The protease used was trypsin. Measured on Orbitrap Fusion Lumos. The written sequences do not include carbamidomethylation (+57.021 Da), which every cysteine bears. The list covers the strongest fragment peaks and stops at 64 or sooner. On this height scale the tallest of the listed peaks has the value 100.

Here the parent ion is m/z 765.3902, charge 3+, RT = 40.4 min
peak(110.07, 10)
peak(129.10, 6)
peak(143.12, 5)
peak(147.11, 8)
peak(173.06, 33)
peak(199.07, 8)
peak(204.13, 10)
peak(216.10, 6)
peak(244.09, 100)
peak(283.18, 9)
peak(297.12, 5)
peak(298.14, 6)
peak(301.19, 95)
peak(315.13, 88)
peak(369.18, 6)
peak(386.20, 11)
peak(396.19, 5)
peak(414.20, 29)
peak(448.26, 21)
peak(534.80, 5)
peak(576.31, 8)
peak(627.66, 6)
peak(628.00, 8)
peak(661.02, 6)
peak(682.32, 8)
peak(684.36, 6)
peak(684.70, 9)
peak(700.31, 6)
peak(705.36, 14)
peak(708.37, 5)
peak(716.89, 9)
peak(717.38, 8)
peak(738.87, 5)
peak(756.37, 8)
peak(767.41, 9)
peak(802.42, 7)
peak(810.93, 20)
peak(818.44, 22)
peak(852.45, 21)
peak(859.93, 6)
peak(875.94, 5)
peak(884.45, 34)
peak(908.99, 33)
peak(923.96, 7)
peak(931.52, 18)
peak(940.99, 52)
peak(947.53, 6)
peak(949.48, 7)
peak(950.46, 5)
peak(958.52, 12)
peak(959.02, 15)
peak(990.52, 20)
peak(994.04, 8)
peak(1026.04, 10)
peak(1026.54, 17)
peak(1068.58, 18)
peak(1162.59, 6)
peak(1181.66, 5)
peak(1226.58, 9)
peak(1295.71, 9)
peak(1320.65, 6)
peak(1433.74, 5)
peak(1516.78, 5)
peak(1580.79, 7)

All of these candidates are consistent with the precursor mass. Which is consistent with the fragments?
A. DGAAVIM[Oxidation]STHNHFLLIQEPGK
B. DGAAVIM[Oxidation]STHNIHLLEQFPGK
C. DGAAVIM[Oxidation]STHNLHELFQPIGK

Choice B, DGAAVIM[Oxidation]STHNIHLLEQFPGK. Compare the matched b and y ions: 16 for A, 28 for B and 20 for C.

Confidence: secure, 99%
Labelled peaks:
147.11	y1
204.13	y2
301.19	y3
448.26	y4
576.31	y5
705.36	y6
818.44	y7
931.52	y8
1068.58	y9
534.80	y9++
1181.66	y10
1295.71	y11
716.89	y12++
767.41	y13++
810.93	y14++
884.45	y15++
940.99	y16++
990.52	y17++
1026.04	y18++
684.36	y18+++
173.06	b2
244.09	b3
315.13	b4
414.20	b5
1226.58	b12
682.32	b13++
738.87	b14++
859.93	b16++
923.96	b17++
129.10	y1-H2O
283.18	y3-H2O
708.37	y12-NH3++
1516.78	y13-NH3
802.42	y14-NH3++
852.45	y15-CH4SO++
908.99	y16-CH4SO++
958.52	y17-CH4SO++
994.04	y18-CH4SO++
297.12	b4-H2O
396.19	b5-H2O
1162.59	b12-CH4SO
216.10	a3
386.20	a5
110.07	imm H
684.70	y18+++ M+1
959.02	y17-CH4SO++ M+1
1026.54	y18++ M+1